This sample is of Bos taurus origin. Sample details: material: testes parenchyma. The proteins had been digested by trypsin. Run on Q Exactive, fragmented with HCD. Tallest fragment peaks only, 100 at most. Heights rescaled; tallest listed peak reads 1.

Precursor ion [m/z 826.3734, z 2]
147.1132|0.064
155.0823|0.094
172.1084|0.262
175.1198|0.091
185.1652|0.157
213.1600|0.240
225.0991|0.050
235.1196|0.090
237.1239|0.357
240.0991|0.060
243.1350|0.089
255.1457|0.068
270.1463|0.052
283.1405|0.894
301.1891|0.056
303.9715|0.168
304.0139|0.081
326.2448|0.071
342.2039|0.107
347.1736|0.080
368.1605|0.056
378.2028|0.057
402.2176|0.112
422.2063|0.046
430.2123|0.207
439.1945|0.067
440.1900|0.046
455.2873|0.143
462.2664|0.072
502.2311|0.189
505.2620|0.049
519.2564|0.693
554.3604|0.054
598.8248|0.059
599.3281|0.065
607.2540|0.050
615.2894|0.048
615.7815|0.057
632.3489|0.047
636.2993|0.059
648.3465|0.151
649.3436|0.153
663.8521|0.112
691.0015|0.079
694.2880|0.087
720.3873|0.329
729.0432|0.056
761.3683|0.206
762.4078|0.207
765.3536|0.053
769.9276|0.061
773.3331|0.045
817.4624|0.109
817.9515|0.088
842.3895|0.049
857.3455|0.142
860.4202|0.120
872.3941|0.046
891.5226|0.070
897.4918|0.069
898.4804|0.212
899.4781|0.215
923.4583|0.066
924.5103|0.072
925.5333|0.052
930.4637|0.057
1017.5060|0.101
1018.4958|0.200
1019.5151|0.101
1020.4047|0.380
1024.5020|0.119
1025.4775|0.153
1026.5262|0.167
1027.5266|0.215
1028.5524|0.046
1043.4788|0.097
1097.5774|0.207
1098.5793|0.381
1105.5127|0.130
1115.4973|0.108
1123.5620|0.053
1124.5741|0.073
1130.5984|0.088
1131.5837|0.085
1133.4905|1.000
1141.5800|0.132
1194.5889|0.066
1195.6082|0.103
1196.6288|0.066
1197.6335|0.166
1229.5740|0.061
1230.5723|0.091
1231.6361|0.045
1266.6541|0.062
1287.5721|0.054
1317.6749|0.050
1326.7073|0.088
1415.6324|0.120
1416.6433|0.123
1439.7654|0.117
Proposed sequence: AGEDPHSYYLPGQFA (0.99)
Error: +0.5 ppm
Intensity explained: 38%
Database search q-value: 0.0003
Protein: Retinoic acid receptor responder protein 2 (RARRES2, Q29RS5)
Location: 141-155
Order not shown by the fragments: A1-H6, F14-A15
Peak identities: y2 (237.1239), b3-H2O (240.0991), int(PGQ) (283.1405), y3-H2O (347.1736), y4 (422.2063), int(PGQF) (430.2123), y5-NH3 (502.2311), y5 (519.2564), b6 (607.2540), b11^2 (615.7815), y6 (632.3489), b7 (694.2880), int(PHSYYL) (761.3683), b14-NH3^2 (773.3331), b8 (857.3455), b9 (1020.4047), b10-H2O (1115.4973), b10 (1133.4905), b11 (1230.5723), b12 (1287.5721), b13 (1415.6324), b13 isotope (1416.6433)